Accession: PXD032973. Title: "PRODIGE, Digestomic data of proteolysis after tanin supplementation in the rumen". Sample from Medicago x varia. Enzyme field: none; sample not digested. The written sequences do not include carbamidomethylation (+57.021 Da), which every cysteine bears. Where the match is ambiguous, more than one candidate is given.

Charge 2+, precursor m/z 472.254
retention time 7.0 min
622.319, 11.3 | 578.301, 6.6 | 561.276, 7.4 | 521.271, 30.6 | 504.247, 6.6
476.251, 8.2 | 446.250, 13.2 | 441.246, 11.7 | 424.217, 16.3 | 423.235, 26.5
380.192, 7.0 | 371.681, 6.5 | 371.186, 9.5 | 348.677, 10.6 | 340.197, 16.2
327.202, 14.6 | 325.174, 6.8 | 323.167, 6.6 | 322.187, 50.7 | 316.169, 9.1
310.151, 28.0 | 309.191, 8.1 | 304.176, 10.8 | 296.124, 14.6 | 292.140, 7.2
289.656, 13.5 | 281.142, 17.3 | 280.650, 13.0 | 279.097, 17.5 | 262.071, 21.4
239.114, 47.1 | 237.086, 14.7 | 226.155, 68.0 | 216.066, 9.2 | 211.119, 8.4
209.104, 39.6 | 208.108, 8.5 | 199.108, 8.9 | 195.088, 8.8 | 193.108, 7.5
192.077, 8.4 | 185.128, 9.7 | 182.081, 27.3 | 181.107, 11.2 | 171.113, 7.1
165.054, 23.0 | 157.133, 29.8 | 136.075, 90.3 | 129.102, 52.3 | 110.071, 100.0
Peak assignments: 182.081 = y1, 296.124 = y2, 424.217 = y3, 521.271 = y4, 622.319 = y5, 380.192 = y6++, 185.128 = b2, 322.187 = b3, 423.235 = b4, 279.097 = y2-NH3, 504.247 = y4-NH3, 371.186 = y6-H2O++, 371.681 = y6-NH3++, 304.176 = b3-H2O, 157.133 = a2, 171.113 = TP-CO internal, 181.107 = AH-CO internal, 199.108 = TP internal, 209.104 = AH internal, 211.119 = HT-CO internal, 226.155 = PK internal, 239.114 = HT internal, 292.140 = AHT-H2O internal, 309.191 = TPK-H2O internal, 310.151 = AHT internal, 327.202 = TPK internal, 340.197 = PKN internal, 441.246 = TPKN internal, 110.071 = imm H, 136.075 = imm Y
Proposed sequence: IAHTPKNY
Reliability: near certain, 99%
Modifications: none; Molecular formula: C43H66N12O12; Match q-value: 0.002; Neutral mass: 942.493 Da; Stretches of unproven order: I1-A2